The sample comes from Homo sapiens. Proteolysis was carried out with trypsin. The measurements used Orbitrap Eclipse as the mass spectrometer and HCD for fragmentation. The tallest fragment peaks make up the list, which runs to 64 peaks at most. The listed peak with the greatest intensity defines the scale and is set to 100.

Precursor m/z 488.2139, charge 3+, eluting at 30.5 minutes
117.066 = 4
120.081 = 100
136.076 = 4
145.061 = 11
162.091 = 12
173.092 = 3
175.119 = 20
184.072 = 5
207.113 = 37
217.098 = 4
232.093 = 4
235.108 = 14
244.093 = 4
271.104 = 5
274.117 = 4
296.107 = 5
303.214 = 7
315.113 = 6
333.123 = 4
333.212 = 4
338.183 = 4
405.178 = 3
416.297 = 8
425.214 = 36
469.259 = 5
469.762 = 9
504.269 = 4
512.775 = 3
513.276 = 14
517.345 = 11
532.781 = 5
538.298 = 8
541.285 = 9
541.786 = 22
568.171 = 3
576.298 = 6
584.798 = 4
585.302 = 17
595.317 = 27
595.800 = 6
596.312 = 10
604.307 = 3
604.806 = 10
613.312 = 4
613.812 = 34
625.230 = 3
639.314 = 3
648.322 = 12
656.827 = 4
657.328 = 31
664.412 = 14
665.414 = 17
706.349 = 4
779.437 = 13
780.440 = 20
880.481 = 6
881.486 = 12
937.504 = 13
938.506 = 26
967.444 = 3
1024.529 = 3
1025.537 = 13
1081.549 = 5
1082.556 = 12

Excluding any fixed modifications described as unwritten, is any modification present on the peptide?
Yes, record carbamidomethylation on C3.

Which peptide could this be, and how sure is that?
1. ATC[Carbamidomethyl]YEDQGISYR (99%)

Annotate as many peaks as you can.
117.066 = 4 [?]
120.081 = 100 [?]
136.076 = 4 [Y immonium]
145.061 = 11 [?]
162.091 = 12 [?]
173.092 = 3 [b2]
175.119 = 20 [y1]
184.072 = 5 [?]
207.113 = 37 [?]
217.098 = 4 [?]
232.093 = 4 [?]
235.108 = 14 [?]
244.093 = 4 [?]
271.104 = 5 [?]
274.117 = 4 [?]
296.107 = 5 [?]
303.214 = 7 [?]
315.113 = 6 [b3-18]
333.123 = 4 [b3]
333.212 = 4 [?]
338.183 = 4 [y2]
405.178 = 3 [?]
416.297 = 8 [?]
425.214 = 36 [y3]
469.259 = 5 [?]
469.762 = 9 [?]
504.269 = 4 [?]
512.775 = 3 [?]
513.276 = 14 [?]
517.345 = 11 [?]
532.781 = 5 [?]
538.298 = 8 [y4]
541.285 = 9 [?]
541.786 = 22 [?]
568.171 = 3 [?]
576.298 = 6 [?]
584.798 = 4 [?]
585.302 = 17 [?]
595.317 = 27 [y5]
595.800 = 6 [?]
596.312 = 10 [?]
604.307 = 3 [?]
604.806 = 10 [?]
613.312 = 4 [?]
613.812 = 34 [?]
625.230 = 3 [b5]
639.314 = 3 [?]
648.322 = 12 [?]
656.827 = 4 [?]
657.328 = 31 [?]
664.412 = 14 [?]
665.414 = 17 [?]
706.349 = 4 [y6-17]
779.437 = 13 [?]
780.440 = 20 [?]
880.481 = 6 [?]
881.486 = 12 [?]
937.504 = 13 [?]
938.506 = 26 [?]
967.444 = 3 [y8]
1024.529 = 3 [?]
1025.537 = 13 [?]
1081.549 = 5 [?]
1082.556 = 12 [?]

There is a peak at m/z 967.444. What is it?
mz=967.444; ion=y8; description=the last 8 residues (EDQGISYR), charge 1+

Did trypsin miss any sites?
Missed sites: 0.